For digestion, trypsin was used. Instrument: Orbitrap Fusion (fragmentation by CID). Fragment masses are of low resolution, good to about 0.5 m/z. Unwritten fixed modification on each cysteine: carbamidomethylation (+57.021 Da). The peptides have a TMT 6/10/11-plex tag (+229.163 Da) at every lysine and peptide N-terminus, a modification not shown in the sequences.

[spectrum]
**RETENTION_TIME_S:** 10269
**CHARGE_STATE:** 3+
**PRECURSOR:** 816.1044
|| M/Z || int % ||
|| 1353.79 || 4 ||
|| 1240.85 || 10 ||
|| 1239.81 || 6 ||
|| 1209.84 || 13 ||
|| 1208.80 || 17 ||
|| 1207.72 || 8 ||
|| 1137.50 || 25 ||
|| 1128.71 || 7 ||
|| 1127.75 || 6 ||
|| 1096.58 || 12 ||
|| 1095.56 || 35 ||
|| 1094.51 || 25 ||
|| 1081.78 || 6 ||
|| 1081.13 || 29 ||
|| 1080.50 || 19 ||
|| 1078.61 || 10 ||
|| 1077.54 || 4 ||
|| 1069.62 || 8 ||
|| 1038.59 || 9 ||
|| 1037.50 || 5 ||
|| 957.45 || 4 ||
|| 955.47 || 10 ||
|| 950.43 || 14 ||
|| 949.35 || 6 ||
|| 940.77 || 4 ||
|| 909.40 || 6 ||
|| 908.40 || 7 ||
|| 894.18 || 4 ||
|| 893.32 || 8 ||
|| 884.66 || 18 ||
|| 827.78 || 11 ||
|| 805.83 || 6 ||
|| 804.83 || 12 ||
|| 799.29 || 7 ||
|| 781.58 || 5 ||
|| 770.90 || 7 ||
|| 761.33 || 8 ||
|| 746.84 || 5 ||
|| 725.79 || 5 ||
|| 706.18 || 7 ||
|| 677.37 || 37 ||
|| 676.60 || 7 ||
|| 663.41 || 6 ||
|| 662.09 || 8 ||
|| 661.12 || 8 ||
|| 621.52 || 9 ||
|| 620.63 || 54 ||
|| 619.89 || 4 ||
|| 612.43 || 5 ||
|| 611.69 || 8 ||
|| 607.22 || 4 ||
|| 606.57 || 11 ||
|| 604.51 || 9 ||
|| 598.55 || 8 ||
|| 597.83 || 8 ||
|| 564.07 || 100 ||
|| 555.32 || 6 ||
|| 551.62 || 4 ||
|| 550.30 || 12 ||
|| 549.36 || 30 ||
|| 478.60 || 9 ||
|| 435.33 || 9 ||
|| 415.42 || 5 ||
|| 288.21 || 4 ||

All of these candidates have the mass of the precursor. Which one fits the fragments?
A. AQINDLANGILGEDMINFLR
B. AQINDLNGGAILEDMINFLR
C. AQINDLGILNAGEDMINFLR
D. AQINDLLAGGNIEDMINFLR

The answer is AQINDLANGILGEDMINFLR, option A. b and y ions matched to peaks: 16 for A, 8 for B, 9 for C and 10 for D.

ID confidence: very strong, 99%
Peak labels: 288.21 y2; 435.33 y3; 478.60 b7^2; 549.36 y4; 550.30 y4 M+1; 564.07 b9^2; 604.51 y10^2; 620.63 b10^2; 661.12 y11^2; 677.37 b11^2; 827.78 b14^2; 884.66 b6; 908.40 y7; 955.47 b7; 1037.50 y8; 1069.62 b8; 1077.54 y9-NH3; 1080.50 b18^2; 1094.51 y9; 1127.75 b19-H2O^2; 1207.72 y10; 1239.81 b10